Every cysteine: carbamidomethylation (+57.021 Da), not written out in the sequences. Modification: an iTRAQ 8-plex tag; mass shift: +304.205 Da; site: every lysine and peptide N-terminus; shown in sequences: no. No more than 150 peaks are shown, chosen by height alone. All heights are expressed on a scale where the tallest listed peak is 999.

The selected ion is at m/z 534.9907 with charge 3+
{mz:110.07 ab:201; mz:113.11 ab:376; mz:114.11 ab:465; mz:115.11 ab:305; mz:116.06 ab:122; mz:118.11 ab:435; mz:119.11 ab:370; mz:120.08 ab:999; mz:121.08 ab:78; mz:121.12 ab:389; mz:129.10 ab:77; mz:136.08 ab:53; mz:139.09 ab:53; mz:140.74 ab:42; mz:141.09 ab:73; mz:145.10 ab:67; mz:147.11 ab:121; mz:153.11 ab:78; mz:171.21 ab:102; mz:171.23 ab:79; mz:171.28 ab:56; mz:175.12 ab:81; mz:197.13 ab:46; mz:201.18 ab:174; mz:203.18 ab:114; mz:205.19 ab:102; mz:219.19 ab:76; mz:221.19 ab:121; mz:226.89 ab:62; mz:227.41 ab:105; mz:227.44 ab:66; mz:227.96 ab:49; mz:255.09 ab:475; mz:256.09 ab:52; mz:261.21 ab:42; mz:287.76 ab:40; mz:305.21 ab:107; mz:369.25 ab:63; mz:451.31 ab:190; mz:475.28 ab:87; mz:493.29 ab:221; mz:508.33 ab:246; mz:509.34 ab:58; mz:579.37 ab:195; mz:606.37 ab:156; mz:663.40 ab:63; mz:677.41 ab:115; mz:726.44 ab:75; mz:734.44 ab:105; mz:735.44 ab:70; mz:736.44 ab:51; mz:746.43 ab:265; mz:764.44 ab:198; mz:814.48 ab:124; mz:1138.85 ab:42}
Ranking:
- TSLASLFAGK (firm)
Modified residues: only the fixed ones | Formula: C59[13C]14H123N17[15N]2O20 | Protein match: GTP-binding protein (REM1, A0A452ENP9) | Observed mass: 1601.950 Da
Identified fragments:
reporter: 114.11
reporter: 118.11
reporter: 121.12
reporter: 113.11
reporter: 119.11
reporter: 115.11
b5-H2O: 746.43
y2: 508.33
b2: 493.29
b5: 764.44
y3: 579.37
y1: 451.31
b3: 606.37
b4: 677.41
whole tag: 305.21
b2-H2O: 475.28
y4: 726.44
y2 iso1: 509.34

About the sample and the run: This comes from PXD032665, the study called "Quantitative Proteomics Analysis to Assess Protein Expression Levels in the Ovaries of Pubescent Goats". Taxon: Capra hircus. The digestion used trypsin. The experiment used Q Exactive HF as its mass spectrometer.